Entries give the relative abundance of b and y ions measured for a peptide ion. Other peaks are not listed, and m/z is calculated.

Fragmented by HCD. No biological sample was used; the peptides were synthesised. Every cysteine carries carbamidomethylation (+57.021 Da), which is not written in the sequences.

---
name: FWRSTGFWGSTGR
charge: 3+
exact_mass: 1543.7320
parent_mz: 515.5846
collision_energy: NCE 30
mass_to_charge: [175.119,232.140,332.164,333.188,334.155,368.182,420.220,477.242,490.256,534.756,563.267,606.299,663.321,699.339,735.357,882.426]
RelativeIntensity: [8,2,2,6,1,1,18,100,2,3,5,7,28,8,24,51]
assignment: ["y1+","y2+","y6++","y3+","b2+","b6++","y4+","y5+","b3+","b8++","b9++","y11++","y6+","y12++","b6+","b7+"]

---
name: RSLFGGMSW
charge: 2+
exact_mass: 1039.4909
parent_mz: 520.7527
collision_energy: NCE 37
mass_to_charge: [205.097,244.140,252.650,281.161,292.129,309.672,357.224,418.708,423.170,480.191,504.293,561.314,618.336,749.376,836.408]
RelativeIntensity: [100,3,1,2,56,2,7,2,1,1,8,7,48,27,17]
assignment: ["y1+","b2+","b4++","b5++","y2+","b6++","b3+","b8++","y3+","y4+","b4+","b5+","b6+","b7+","b8+"]

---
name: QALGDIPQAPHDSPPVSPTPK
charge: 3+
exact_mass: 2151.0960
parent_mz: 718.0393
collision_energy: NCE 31
mass_to_charge: [147.113,173.110,200.103,244.166,313.187,345.213,363.213,370.208,411.740,442.266,485.235,529.298,581.299,598.320,628.366,629.825,665.344,695.372,725.419,729.373,777.899,822.472,834.441,891.955,909.504,920.465,977.007,1012.526,1024.531,1161.590,1258.643,1329.680,1554.791]
RelativeIntensity: [5,1,27,47,18,2,1,1,3,10,3,11,19,2,1,19,13,2,7,2,100,24,24,5,20,21,13,2,12,6,34,6,3]
assignment: ["y1+","y3++","b2+","y2+","b3+","y3+","y7++","b4+","y8++","y4+","b5+","y5+","y11++","b6+","y6+","y12++","y13++","b7+","y7+","y14++","y15++","y8+","y16++","y17++","y9+","y18++","y19++","y20++","y10+","y11+","y12+","y13+","y15+"]

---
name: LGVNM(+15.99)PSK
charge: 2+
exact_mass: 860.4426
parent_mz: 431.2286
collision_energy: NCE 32
mass_to_charge: [147.113,171.113,234.145,270.181,296.642,331.198,346.176,374.687,478.233,531.260,592.276,691.344,748.366]
RelativeIntensity: [8,29,8,2,1,80,3,1,15,2,48,23,100]
assignment: ["y1+","b2+","y2+","b3+","y5++","y3+","y6++","y7++","y4+","b5+","y5+","y6+","y7+"]

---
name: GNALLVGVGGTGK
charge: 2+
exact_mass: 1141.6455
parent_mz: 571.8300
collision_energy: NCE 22
mass_to_charge: [147.113,172.072,204.134,243.109,305.182,337.695,356.193,362.203,394.237,419.225,450.779,469.277,486.298,518.293,543.319,568.345,575.315,625.367,674.383,724.435,781.457,787.467,838.478,900.551,939.526,971.588,996.547]
RelativeIntensity: [1,19,4,53,2,1,40,8,2,25,3,36,5,12,1,26,100,3,77,5,2,55,1,15,1,5,1]
assignment: ["y1+","b2+","y2+","b3+","y3+","y8++","b4+","y4+","y9++","y5+","y10++","b5+","y11++","y6+","y12++","b6+","y7+","b7+","y8+","b8+","b9+","y9+","b10+","y10+","b11+","y11+","b12+"]

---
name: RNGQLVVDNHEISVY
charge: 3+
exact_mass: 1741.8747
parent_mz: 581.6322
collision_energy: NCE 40
mass_to_charge: [182.081,228.619,271.151,281.150,285.161,328.173,334.696,384.230,441.743,456.231,498.765,567.294,569.315,631.815,668.384,688.357,731.873,767.452,882.479,996.522,1133.581,1262.624]
RelativeIntensity: [100,1,2,5,3,2,4,2,2,21,1,37,23,41,19,3,3,11,29,42,3,1]
assignment: ["y1+","b4++","b2+","y2+","b5++","b3+","b6++","b7++","b8++","b4+","b9++","b10++","b5+","b11++","b6+","b12++","b13++","b7+","b8+","b9+","b10+","b11+"]

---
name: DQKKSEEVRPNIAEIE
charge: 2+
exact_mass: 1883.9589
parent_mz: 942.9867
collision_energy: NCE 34
mass_to_charge: [148.060,244.093,261.145,372.188,500.283,550.788,587.315,656.336,712.878,716.357,748.397,757.396,785.404,812.918,821.444,845.400,869.460,885.473,941.505,944.468,1040.573,1100.569,1169.616,1298.659,1385.691,1513.786]
RelativeIntensity: [21,88,30,12,18,6,17,21,14,11,41,7,13,100,27,8,40,24,36,9,54,15,33,34,99,36]
assignment: ["y1+","b2+","y2+","b3+","b4+","b9++","b5+","b11++","b12++","b6+","b13++","y13++","y7+","b14++","y14++","b7+","b15++","y15++","y8+","b8+","y9+","b9+","y10+","y11+","y12+","y13+"]

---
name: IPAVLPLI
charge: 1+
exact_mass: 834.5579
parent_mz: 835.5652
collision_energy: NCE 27
mass_to_charge: [132.102,211.144,245.186,282.181,342.239,381.250,455.323,494.334,554.391,591.386,704.471,722.481]
RelativeIntensity: [1,18,3,9,34,100,15,54,1,6,6,4]
assignment: ["y1+","b2+","y2+","b3+","y3+","b4+","y4+","b5+","y5+","b6+","b7+","y7+"]

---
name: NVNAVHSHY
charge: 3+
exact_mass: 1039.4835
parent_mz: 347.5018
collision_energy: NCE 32
mass_to_charge: [182.081,214.119,272.119,319.140,321.653,357.172,406.172,414.193,543.231,642.299,713.337]
RelativeIntensity: [73,16,82,99,50,27,100,14,77,28,8]
assignment: ["y1+","b2+","y4++","y2+","y5++","y6++","y3+","y7++","y4+","y5+","y6+"]

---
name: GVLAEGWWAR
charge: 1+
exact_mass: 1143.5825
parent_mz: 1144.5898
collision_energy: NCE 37
mass_to_charge: [175.119,246.156,270.181,341.218,432.235,527.282,618.315,675.336,713.362,804.379]
RelativeIntensity: [87,15,62,17,19,19,13,100,15,9]
assignment: ["y1+","y2+","b3+","b4+","y3+","b6+","y4+","y5+","b7+","y6+"]

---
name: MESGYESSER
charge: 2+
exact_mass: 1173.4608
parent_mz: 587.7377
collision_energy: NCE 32
mass_to_charge: [175.119,261.090,304.162,348.122,385.669,391.194,405.144,457.696,478.226,568.207,607.268,770.332,827.353,914.385,1043.428]
RelativeIntensity: [5,31,1,5,1,3,1,1,19,1,22,11,24,100,21]
assignment: ["y1+","b2+","y2+","b3+","y6++","y3+","b4+","y8++","y4+","b5+","y5+","y6+","y7+","y8+","y9+"]